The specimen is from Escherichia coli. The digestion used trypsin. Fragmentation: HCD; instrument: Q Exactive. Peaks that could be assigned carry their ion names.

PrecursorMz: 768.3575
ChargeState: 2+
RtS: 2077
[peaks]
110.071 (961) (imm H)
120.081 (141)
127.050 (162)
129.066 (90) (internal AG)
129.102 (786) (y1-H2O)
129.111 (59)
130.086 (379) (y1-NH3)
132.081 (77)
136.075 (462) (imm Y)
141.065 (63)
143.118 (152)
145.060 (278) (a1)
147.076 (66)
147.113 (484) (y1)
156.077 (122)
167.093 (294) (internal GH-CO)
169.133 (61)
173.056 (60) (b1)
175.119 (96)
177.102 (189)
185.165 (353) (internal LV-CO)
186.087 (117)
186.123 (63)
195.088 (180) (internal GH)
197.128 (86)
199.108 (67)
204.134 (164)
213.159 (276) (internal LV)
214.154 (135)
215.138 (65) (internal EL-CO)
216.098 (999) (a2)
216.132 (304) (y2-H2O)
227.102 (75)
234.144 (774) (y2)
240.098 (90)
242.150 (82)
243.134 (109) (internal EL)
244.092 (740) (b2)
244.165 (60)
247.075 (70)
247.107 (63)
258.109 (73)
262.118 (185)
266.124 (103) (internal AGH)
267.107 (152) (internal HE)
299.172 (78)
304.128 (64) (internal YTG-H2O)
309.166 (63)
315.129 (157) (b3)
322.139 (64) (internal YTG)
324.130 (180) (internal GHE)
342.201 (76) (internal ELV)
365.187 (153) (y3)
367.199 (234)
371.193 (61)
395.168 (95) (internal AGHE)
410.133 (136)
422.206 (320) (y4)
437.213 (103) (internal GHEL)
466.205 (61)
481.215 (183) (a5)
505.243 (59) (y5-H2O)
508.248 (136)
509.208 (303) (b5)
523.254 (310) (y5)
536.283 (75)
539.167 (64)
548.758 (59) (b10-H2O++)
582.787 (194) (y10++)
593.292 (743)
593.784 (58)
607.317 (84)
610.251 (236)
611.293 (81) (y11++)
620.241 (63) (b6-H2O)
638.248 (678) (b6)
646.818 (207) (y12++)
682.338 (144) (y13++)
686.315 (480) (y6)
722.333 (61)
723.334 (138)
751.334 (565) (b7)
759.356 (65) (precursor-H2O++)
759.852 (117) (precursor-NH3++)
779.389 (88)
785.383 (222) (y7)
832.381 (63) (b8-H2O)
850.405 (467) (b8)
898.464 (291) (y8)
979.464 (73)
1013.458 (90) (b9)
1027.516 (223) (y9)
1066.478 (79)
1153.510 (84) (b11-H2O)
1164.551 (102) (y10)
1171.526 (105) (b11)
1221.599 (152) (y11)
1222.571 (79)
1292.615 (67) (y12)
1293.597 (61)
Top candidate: [+57.0215]-DAAGHELVYTGMSK - 90%
PTMs: carbamidomethylation on the N-terminus; Elemental formula: C65H102N18O23S; Theoretical neutral mass: 1534.7086 Da; Matched intensity: 74%; Cleavages seen: 13 of 13; Protein match: Leucine--tRNA ligase (leuS, Q8XBN8); Residues: 606-619; Organism: Escherichia coli; Observed mass: 1534.700 Da